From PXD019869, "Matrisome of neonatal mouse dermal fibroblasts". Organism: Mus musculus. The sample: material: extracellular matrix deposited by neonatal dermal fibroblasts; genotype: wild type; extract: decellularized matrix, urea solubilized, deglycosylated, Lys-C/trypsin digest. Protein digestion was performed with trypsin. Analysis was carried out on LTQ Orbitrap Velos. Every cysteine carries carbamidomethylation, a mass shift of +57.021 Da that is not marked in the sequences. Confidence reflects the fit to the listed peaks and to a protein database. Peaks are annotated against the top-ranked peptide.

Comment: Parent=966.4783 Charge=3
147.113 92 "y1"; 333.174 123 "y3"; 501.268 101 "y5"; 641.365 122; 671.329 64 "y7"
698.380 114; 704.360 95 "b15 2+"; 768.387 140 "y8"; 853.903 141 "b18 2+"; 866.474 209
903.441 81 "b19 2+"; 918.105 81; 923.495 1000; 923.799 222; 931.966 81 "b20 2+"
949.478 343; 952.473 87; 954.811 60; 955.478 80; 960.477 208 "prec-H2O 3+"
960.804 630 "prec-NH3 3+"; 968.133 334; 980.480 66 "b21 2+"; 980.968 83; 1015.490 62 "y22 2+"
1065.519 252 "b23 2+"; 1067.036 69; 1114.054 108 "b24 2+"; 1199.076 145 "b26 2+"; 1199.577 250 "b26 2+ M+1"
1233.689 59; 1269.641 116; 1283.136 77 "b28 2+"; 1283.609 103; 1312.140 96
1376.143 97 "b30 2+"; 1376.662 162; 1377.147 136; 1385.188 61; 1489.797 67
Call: EGGKGPRGETGPAGRP(ox)GEVGPP(ox)GPP(ox)GPAGEK
Confidence: 0.35
Next best: something else, probability 0.65
Neutral mass: 2896.413 Da